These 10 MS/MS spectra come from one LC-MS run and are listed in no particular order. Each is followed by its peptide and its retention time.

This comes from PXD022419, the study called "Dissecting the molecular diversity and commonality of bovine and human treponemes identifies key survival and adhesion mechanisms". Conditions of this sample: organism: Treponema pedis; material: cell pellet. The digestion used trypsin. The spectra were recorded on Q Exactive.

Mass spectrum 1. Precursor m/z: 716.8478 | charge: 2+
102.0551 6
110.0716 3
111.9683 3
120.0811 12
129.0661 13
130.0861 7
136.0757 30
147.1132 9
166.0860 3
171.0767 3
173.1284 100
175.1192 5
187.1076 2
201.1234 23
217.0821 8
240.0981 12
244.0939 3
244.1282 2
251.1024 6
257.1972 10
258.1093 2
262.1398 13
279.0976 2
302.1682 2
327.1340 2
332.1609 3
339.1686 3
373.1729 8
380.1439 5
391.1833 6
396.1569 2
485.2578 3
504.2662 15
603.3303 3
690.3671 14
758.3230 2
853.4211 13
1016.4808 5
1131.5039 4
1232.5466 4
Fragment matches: {"y1": 147.1132, "y2": 262.1398, "y3": 391.1833, "y4": 504.2662, "y5": 603.3303, "y6": 690.3671, "y7": 853.4211, "y8": 1016.4808, "y9": 1131.5039, "y10": 1232.5466, "b2": 201.1234, "b3": 302.1682, "y1-NH3": 130.0861, "y2-H2O": 244.1282, "y3-H2O": 373.1729, "a2": 173.1284, "int(SV)": 187.1076, "int(TD)": 217.0821, "int(YS)": 251.1024, "int(DY)": 279.0976, "int(YY)": 327.1340, "int(TDY)": 380.1439, "imm(E)": 102.0551, "imm(Y)": 136.0757}
Possible identities: {"SLTDYYSVLEDK": "high"}
RT (min): 54.5

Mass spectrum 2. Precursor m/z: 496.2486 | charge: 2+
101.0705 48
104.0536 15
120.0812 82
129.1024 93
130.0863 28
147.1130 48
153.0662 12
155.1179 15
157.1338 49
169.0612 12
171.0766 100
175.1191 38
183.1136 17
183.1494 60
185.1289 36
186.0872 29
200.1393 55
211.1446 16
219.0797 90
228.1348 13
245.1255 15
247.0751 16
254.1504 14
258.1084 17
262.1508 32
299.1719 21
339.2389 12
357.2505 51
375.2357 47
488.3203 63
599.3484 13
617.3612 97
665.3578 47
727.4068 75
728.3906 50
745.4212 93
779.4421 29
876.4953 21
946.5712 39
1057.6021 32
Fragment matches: {"y1": 175.1191, "y2": 262.1508, "y3": 375.2357, "y4": 488.3203, "y5": 617.3612, "y6": 745.4212, "b2": 247.0751, "y2-NH3": 245.1255, "y5-H2O": 599.3484, "y6-H2O": 727.4068, "y6-NH3": 728.3906, "a2": 219.0797, "imm(Q)": 101.0705, "imm(M)": 104.0536}
Possible identities: {"DMQELLSR": "high"}
RT (min): 43.2

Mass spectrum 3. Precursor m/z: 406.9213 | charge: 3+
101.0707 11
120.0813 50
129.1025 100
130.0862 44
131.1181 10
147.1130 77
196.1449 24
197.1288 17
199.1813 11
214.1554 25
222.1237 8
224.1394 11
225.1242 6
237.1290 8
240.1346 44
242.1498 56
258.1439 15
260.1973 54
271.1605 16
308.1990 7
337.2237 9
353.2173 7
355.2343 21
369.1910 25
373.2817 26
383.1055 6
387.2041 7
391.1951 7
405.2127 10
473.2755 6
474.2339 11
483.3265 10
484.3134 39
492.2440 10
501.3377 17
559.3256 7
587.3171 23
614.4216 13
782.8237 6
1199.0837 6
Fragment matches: {"y1": 147.1130, "y2": 260.1973, "y3": 373.2817, "y4": 501.3377, "y5": 614.4216, "b2": 258.1439, "b3": 405.2127, "b4": 492.2440, "y1-H2O": 129.1025, "y1-NH3": 130.0862, "y4-H2O": 483.3265, "y4-NH3": 484.3134, "b2-H2O": 240.1346, "b3-H2O": 387.2041, "b4-H2O": 474.2339, "b5-H2O": 587.3171, "int(LQ-CO)": 214.1554, "int(LQ)": 242.1498, "int(ILQ)": 355.2343, "imm(Q)": 101.0707, "imm(F)": 120.0813}
Possible identities: {"EKFSILQILK": "high"}
RT (min): 56.0

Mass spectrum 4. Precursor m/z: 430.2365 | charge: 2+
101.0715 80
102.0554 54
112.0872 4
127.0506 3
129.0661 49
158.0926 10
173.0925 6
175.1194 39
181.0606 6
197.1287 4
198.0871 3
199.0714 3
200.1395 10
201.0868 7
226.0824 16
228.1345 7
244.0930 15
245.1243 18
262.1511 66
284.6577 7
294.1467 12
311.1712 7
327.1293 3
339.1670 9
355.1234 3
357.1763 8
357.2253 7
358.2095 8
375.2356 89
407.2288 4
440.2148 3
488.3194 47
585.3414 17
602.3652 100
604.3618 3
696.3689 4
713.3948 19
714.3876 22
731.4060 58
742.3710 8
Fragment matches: {"y1": 175.1194, "y2": 262.1511, "y3": 375.2356, "y4": 488.3194, "y5": 602.3652, "y6": 731.4060, "b2": 129.0661, "y1-NH3": 158.0926, "y2-NH3": 245.1243, "y3-H2O": 357.2253, "y3-NH3": 358.2095, "y5-NH3": 585.3414, "y6-H2O": 713.3948, "b4-NH3": 355.1234, "a2": 101.0715, "int(AE-CO)": 173.0925, "int(NL-CO)": 200.1395, "int(AE)": 201.0868, "int(EN-H2O)": 226.0824, "int(NL)": 228.1345, "int(EN)": 244.0930, "int(ENL-H2O)": 339.1670, "int(ENL)": 357.1763, "imm(E)": 102.0554, "imm(R-NH3)": 112.0872}
Possible identities: {"GAENLLSR": "high"}
RT (min): 29.2

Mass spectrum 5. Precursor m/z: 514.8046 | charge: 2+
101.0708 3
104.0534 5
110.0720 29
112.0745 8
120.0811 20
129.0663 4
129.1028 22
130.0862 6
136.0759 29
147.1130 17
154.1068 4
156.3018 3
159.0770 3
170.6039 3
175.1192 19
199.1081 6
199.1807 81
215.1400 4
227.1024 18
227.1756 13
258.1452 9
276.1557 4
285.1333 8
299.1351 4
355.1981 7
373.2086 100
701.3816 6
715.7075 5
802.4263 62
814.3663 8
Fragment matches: {"y1": 147.1130, "y2": 276.1557, "y3": 373.2086, "y7": 701.3816, "y8": 802.4263, "b2": 227.1756, "y1-H2O": 129.1028, "y1-NH3": 130.0862, "y2-H2O": 258.1452, "y3-H2O": 355.1981, "a2": 199.1807, "int(TG)": 159.0770, "int(PE-CO)": 199.1081, "int(IT)": 215.1400, "int(PE)": 227.1024}
Possible identities: {"IITGTGLPEK": "high"}
RT (min): 31.3

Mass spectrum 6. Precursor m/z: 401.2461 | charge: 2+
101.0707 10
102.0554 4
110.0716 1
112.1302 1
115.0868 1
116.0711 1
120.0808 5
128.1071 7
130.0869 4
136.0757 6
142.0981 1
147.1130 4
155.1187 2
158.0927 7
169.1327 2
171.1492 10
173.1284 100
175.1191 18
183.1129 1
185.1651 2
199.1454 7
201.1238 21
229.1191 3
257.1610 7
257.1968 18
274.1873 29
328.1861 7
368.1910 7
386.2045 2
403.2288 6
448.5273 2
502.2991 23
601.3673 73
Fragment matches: {"y1": 175.1191, "y2": 274.1873, "y3": 403.2288, "y4": 502.2991, "y5": 601.3673, "b2": 201.1238, "y1-NH3": 158.0927, "y2-NH3": 257.1610, "y3-NH3": 386.2045, "b2-H2O": 183.1129, "a2": 173.1284, "int(VV-CO)": 171.1492, "int(VV)": 199.1454, "int(VE)": 229.1191, "int(VVE)": 328.1861, "imm(E)": 102.0554}
Possible identities: {"TVVVEVR": "high"}
RT (min): 26.4

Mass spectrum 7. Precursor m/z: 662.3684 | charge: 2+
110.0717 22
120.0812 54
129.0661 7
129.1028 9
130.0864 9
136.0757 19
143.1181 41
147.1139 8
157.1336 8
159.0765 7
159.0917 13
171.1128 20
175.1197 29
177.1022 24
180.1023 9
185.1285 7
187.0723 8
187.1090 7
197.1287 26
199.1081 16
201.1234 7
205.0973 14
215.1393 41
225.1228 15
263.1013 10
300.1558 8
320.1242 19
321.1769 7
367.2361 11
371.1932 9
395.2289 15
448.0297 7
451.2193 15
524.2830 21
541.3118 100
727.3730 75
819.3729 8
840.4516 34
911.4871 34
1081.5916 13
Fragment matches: {"y1": 175.1197, "y5": 541.3118, "y7": 727.3730, "y8": 840.4516, "y9": 911.4871, "y11": 1081.5916, "b3": 300.1558, "y5-NH3": 524.2830, "b2-H2O": 225.1228, "b4-H2O": 395.2289, "a2": 215.1393, "int(IG-CO)": 143.1181, "int(LA-CO)": 157.1336, "int(GE-CO)": 159.0765, "int(IG)": 171.1128, "int(LA)": 185.1285, "int(GE)": 187.0723, "int(AIGE)": 371.1932}
Possible identities: {"EIGLAIGEPPATR": "high"}
RT (min): 45.1

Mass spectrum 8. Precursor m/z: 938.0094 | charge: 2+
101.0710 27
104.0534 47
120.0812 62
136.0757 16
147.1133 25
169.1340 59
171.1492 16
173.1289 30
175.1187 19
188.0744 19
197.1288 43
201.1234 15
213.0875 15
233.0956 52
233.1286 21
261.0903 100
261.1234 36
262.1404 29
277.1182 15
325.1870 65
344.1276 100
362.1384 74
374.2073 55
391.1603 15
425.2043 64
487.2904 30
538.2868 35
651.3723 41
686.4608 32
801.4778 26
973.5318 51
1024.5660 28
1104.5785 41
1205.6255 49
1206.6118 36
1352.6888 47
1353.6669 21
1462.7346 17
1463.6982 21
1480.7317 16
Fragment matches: {"y1": 175.1187, "y6": 686.4608, "y7": 801.4778, "y9": 973.5318, "y10": 1104.5785, "y11": 1205.6255, "y12": 1352.6888, "y13": 1480.7317, "y13-H2O": 1462.7346, "y13-NH3": 1463.6982, "a2": 171.1492, "int(PVQ)": 325.1870, "imm(Q)": 101.0710, "imm(M)": 104.0534, "imm(F)": 120.0812}
Possible identities: {"VVPVQFTMGDDLVSVIR": "high"}
Looks chimeric with: METVFENPYILIYDK [z=2] - y1 147.1133, b2 261.0903, y2 262.1404, b3 362.1384, y3 425.2043, y4 538.2868, y5 651.3723, y8 1024.5660
RT (min): 67.7

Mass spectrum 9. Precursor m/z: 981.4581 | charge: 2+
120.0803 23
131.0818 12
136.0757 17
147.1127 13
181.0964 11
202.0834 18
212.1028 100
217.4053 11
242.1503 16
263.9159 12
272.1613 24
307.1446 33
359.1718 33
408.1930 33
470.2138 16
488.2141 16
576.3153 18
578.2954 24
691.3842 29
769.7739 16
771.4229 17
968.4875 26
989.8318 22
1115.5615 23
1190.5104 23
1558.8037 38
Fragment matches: {"y1": 147.1127, "y2": 307.1446, "y3": 408.1930, "y5": 578.2954, "y6": 691.3842, "y8": 968.4875, "y9": 1115.5615, "b2": 202.0834, "int(GIT)": 272.1613, "int(PNF)": 359.1718, "int(PNFE)": 488.2141, "imm(F)": 120.0803, "imm(Y)": 136.0757}
Possible identities: {"SNPNFESAFYNLGITC(cam)K": "high"}
RT (min): 60.7

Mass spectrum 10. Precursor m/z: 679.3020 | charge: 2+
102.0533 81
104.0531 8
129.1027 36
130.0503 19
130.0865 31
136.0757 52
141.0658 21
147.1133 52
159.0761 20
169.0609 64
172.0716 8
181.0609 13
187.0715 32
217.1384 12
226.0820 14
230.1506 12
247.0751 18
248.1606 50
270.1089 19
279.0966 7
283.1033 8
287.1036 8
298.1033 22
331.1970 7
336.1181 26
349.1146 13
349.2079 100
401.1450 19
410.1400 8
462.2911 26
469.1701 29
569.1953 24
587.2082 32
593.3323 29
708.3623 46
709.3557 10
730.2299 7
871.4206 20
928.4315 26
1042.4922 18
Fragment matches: {"y1": 147.1133, "y2": 248.1606, "y3": 349.2079, "y4": 462.2911, "y5": 593.3323, "y6": 708.3623, "y7": 871.4206, "y8": 928.4315, "y9": 1042.4922, "b2": 187.0715, "y1-H2O": 129.1027, "y1-NH3": 130.0865, "y2-H2O": 230.1506, "y3-H2O": 331.1970, "b2-H2O": 169.0609, "b3-H2O": 298.1033, "b5-H2O": 469.1701, "a1": 102.0533, "a2": 159.0761, "int(NG)": 172.0716, "int(DM)": 247.0751, "int(YD)": 279.0966, "int(GYD)": 336.1181, "int(YDM)": 410.1400, "imm(M)": 104.0531, "imm(Y)": 136.0757}
Possible identities: {"EGENGYDMITTK": "high"}
RT (min): 34.7